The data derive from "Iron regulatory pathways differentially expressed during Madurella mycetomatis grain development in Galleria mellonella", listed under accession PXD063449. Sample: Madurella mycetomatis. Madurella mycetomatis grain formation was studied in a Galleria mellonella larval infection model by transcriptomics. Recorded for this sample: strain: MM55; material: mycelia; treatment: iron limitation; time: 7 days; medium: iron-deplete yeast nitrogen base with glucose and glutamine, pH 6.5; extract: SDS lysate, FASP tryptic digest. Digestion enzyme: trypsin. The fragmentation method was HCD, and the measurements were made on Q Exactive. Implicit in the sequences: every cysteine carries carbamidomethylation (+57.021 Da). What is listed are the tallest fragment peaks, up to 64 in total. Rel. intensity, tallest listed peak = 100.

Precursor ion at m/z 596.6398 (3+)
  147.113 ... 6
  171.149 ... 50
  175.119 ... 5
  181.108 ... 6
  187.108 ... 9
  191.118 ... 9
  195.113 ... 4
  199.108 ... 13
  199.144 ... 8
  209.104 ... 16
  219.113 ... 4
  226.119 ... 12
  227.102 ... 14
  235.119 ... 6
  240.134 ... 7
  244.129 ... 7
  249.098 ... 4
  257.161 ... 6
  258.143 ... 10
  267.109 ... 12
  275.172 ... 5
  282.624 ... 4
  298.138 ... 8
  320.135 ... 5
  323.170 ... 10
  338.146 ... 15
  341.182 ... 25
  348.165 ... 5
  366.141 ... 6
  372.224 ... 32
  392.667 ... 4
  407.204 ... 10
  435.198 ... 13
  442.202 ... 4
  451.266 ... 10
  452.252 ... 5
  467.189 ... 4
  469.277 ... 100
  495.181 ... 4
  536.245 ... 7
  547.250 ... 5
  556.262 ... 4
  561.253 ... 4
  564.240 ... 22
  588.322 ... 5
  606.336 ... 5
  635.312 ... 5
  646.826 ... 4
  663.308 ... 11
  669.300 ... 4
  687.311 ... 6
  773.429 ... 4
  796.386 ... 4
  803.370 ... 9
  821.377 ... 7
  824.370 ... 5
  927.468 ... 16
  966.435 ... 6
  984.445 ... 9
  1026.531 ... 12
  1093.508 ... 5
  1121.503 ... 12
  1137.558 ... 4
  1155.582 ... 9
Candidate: VVPEAHEVGTYHPPQK
Posterior probability: 99%
Modifications: none; Molecular formula: C81H122N22O24; Mass error: -1.5 ppm; Bonds covered: 10 of 15; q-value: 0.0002; Source protein: Acetyl-coenzyme A synthetase (MMYC01_200730, A0A175WGR3); Taxon: Madurella mycetomatis; Precursor neutral mass: 1786.898 Da; Order not shown by the fragments: P3-A5, G9-Y11
Annotated peaks: 147.113 = y1 +K | 275.172 = y2 +Q | 372.224 = y3 +P | 469.277 = y4 +P | 606.336 = y5 +H | 927.468 = y8 +GTY | 1026.531 = y9 +V | 1155.582 = y10 +E | 646.826 = y11(2+) +H | 199.144 = b2 +VV | 257.161 = y2-H2O | 258.143 = y2-NH3 | 451.266 = y4-H2O | 452.252 = y4-NH3 | 1137.558 = y10-H2O | 171.149 = a2 | 181.108 = int(AH-CO) | 195.113 = int(PP) | 199.108 = int(PE-CO) | 209.104 = int(AH) | 226.119 = int(PQ) | 227.102 = int(PE) | 235.119 = int(HP) | 249.098 = int(HE-H2O) | 267.109 = int(HE) | 298.138 = int(PEA) | 320.135 = int(EAH-H2O) | 323.170 = int(PPQ) | 338.146 = int(EAH) | 435.198 = int(PEAH) | 467.189 = int(EAHE) | 564.240 = int(PEAHE) | 663.308 = int(PEAHEV)